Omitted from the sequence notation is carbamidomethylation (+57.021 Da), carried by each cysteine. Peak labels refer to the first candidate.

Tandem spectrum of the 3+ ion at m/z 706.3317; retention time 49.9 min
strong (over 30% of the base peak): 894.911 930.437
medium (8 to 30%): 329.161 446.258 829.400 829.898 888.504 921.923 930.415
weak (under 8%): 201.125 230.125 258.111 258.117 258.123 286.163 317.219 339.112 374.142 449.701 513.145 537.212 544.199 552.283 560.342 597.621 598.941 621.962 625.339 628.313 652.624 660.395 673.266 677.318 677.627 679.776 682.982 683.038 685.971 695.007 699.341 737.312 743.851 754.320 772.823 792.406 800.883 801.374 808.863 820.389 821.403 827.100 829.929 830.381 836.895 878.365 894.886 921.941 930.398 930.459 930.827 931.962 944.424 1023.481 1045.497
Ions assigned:
317.219 → y3 +IGK
446.258 → y4 +E
660.395 → y6 +TL
888.504 → y8 +DL
743.851 → y13++
800.883 → y14++ +N
829.400 → y15++ +G
894.911 → y16++ +M
930.437 → y17++ +A
1023.481 → y18++ +W
258.123 → b2 +AW
329.161 → b3 +A
820.389 → y15-H2O++
921.923 → y17-NH3++
230.125 → a2
Call: AWAMGNSHDMQDLTLEIGK
Probability correct: 99%
Other candidates: -
Precursor mass error: +0.7 ppm | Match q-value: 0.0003 | From protein: FAD-binding PCMH-type domain-containing protein (NEF87_004856, A0ABY6I174) | Measured neutral mass: 2115.973 Da | Order not shown by the fragments: S7-Q11, D12-L13, T14-L15, I17-K19

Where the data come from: The sample material stems from Candidatus Lokiarchaeum ossiferum. Protease used: trypsin. The instrument used was timsTOF HT.